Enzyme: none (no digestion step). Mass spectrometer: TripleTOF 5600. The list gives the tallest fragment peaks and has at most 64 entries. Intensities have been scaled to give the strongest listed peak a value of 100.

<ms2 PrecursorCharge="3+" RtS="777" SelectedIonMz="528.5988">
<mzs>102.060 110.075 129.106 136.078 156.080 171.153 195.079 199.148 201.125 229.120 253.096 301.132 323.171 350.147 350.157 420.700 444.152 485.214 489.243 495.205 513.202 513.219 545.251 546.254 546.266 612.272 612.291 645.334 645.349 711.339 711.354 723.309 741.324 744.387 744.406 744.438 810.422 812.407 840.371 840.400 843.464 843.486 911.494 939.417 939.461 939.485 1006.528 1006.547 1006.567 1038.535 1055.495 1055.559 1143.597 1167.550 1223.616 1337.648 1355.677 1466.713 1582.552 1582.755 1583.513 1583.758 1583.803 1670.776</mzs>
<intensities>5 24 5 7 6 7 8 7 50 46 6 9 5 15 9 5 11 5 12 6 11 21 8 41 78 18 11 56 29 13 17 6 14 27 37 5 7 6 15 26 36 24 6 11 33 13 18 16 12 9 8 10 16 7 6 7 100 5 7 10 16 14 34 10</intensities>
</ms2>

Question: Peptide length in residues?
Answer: A total of 14 residues.

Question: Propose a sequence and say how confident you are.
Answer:
  VEPDHYVVVGAQRD (firm, 99%)

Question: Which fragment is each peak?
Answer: 1355.677 (y12); 546.266 (y5); 645.334 (y6); 201.125 (a2); 229.120 (b2); 744.406 (y7); 939.461 (b8); 840.400 (b7); 1006.528 (y9); 711.354 (internal-PDHYVV); 1143.597 (y10); 350.147 (internal-PDH); 741.324 (b6); 489.243 (y4); 301.132 (internal-HY); 1038.535 (b9); 136.078 (immonium Y); 723.309 (b6-H2O); 253.096 (internal-DH); 1466.713 (y13-H2O); 323.171 (y6^2); 420.700 (b7^2)

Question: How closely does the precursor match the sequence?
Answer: From the calculated m/z, 528.5986, an error of +0.4 ppm follows.

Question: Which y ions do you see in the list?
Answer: y4, y5, y6, y7, y9, y10 and y12.